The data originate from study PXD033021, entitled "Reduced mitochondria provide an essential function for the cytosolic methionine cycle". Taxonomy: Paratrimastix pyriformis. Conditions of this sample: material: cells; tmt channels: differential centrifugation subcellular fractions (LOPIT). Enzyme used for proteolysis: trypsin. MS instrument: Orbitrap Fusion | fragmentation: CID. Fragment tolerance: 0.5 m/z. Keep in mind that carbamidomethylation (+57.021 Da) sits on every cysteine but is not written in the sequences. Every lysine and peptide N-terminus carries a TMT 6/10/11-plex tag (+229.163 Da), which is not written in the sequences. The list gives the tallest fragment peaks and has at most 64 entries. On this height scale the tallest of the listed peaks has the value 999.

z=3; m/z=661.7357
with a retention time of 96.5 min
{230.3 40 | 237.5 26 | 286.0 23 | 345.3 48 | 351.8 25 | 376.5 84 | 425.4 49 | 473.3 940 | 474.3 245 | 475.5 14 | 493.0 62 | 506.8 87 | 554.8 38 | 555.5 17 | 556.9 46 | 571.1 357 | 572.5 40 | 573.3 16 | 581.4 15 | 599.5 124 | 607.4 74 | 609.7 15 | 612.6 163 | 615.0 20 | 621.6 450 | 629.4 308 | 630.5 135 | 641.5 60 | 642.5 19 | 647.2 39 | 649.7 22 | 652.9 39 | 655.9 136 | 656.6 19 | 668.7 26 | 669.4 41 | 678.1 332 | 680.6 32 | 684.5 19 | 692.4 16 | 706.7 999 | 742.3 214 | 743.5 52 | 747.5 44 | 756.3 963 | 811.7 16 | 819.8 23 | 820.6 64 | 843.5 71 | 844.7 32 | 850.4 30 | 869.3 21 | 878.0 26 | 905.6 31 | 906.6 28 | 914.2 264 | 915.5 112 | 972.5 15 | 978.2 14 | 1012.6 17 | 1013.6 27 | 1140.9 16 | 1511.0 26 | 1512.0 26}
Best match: DKFYQTLGVPK (0.99)
Precursor error: +2.2 ppm; Intensity explained: 79%; Cleavages seen: 10 of 10; Protein match: DnaJ subfamily A member 2 (PAPYR_431, A0ABQ8UVP4); Position in protein: 13-23; Neutral mass: 1982.185 Da; Stretches of unproven order: none
Peaks accounted for: b1 (345.3), b2(2+) (351.8), y1 (376.5), b3(2+) (425.4), y2 (473.3), y2 13C (474.3), b4(2+) (506.8), b5(2+) (571.1), y3 (572.5), y3 13C (573.3), b6-18(2+) (612.6), b6(2+) (621.6), y4 (629.4), y4 13C (630.5), y9(2+) (641.5), prec-18(3+) (655.9), b7(2+) (678.1), b8(2+) (706.7), y5 (742.3), b9(2+) (756.3), y6 (843.5), y6 13C (844.7), b4 (1012.6), b9 (1511.0), b9 13C (1512.0)